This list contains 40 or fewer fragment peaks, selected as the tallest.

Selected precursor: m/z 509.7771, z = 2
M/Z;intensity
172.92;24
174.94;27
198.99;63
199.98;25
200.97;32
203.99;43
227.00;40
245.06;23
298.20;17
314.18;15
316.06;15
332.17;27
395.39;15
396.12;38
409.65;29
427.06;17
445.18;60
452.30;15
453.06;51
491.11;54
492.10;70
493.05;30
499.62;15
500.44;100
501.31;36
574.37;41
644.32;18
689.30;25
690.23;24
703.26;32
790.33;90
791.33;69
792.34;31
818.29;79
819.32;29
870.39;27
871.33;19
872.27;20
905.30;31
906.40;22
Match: LSDEELKGK
Reliability: near certain
Not ruled out: none
PTMs: none
Calculated monoisotopic mass: 1017.5342 Da
Precursor error: +5.3 ppm
Share of listed intensity explained: 46%
Cleavages seen: 8 of 8
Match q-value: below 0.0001
Protein match: Protein translocase subunit SecA (secA, Q8X996)
Species: Escherichia coli
Observed mass: 1017.540 Da
Explained peaks: 203.99 -> y2 | 332.17 -> y3 | 445.18 -> y4 | 574.37 -> y5 | 703.26 -> y6 | 818.29 -> y7 | 409.65 -> y7^2 | 905.30 -> y8 | 453.06 -> y8^2 | 200.97 -> b2 | 316.06 -> b3 | 872.27 -> b8 | 314.18 -> y3-H2O | 427.06 -> b4-H2O | 172.92 -> a2 | 500.44 -> p-H2O^2 | 819.32 -> y7 iso1 | 906.40 -> y8 iso1

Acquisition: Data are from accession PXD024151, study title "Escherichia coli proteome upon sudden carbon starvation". The sample originates from Escherichia coli. Conditions of this sample: material: cells. Enzymatic digestion was performed using trypsin. Instrument = LTQ Orbitrap Elite; fragmentation = CID. Fragment tolerance: 0.5 m/z.